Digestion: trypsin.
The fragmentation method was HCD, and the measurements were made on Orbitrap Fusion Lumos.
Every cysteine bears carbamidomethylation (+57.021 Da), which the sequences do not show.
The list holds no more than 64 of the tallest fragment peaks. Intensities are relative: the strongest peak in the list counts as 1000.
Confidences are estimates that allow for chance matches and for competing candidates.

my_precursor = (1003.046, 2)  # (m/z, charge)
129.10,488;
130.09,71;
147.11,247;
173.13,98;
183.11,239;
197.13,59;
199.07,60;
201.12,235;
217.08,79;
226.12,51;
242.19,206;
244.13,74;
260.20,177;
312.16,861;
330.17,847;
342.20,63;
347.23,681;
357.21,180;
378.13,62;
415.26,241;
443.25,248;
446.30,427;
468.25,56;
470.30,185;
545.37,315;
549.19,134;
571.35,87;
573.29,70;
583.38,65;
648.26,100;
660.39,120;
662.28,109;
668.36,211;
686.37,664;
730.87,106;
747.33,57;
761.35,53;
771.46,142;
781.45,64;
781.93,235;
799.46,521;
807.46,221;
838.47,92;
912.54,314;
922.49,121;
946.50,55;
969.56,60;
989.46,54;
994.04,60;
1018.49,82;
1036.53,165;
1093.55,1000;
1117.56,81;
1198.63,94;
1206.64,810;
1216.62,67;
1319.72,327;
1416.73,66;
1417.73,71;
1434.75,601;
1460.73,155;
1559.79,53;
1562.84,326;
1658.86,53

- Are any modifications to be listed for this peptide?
  None to report.

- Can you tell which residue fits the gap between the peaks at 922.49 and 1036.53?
  Gap of 114.04 observed, consistent with residue mass 114.04 for asparagine (N).

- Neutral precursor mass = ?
  A neutral mass of 2004.077 Da follows from (m/z − 1.00728) × 2.

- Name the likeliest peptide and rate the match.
  LSEIKDILGNDFDVVSLK
Confidence: 99%

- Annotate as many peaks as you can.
  y10 1093.55; b3-H2O 312.16; b3 330.17; y11 1206.64; y3 347.23; b6 686.37; y13 1434.75; b7 799.46; y1-H2O 129.10; y4 446.30; y12 1319.72; y14 1562.84; y5 545.37; b8 912.54; b4 443.25; y1 147.11; a4 415.26; b2-H2O 183.11; b2 201.12; y14^2 781.93; y7 807.46; b6-H2O 668.36; y2-H2O 242.19; internal IKDI 470.30; internal IKD 357.21; y2 260.20; y9 1036.53; b13 1460.73; a7 771.46; y8 922.49; y6 660.39; b13^2 730.87; a2 173.13; b11 1198.63; y15^2 838.47; b5 571.35; internal SE 217.08; internal KD 244.13; y13-NH3 1417.73; y1-NH3 130.09; y13-H2O 1416.73; b7-H2O 781.45; internal DIL 342.20; internal DFD 378.13; b9 969.56; internal SE-H2O 199.07; prec-H2O^2 994.04; y17^2 946.50; b14 1559.79; b15 1658.86

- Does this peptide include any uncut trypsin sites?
  1 missed, following K5.

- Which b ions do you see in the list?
  b2, b3, b4, b5, b6, b7, b8, b9, b11, b13, b14 and b15.